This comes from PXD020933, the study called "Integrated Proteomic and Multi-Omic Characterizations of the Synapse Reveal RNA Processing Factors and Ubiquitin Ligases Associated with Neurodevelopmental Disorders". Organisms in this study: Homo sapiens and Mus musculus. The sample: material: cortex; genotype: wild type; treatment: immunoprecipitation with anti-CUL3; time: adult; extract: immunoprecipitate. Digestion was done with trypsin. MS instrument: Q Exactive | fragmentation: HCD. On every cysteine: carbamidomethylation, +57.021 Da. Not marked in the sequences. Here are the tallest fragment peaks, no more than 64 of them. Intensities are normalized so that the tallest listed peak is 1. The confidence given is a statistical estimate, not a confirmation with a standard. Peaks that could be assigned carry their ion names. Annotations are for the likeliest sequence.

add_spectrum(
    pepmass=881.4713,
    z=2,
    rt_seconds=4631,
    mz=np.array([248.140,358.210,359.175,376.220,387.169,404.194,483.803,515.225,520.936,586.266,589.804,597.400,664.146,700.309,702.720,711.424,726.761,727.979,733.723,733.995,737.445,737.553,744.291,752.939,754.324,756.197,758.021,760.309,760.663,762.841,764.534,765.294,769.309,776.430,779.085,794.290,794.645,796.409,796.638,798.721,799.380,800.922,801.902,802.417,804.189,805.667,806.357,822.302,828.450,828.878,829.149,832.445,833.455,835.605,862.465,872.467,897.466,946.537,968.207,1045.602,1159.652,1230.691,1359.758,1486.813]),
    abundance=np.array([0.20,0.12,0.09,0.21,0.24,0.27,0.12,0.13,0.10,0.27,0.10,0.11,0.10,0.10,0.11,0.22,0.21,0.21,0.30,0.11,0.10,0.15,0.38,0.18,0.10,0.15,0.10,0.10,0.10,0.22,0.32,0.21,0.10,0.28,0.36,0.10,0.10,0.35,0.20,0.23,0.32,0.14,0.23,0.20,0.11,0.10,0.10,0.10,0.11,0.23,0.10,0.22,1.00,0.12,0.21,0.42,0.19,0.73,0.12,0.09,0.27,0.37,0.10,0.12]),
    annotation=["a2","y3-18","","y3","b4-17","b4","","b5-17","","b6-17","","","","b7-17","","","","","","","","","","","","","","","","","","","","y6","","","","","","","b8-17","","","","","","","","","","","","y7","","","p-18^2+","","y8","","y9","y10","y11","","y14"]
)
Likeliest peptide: QFGAQANVIGPW(kyn)IQTK
Estimated confidence: highly likely
Modified residues: oxidation to kynurenine on W12
Formula: C80H124N22O23
Monoisotopic mass: 1760.9210 Da
Explained intensity: 40%
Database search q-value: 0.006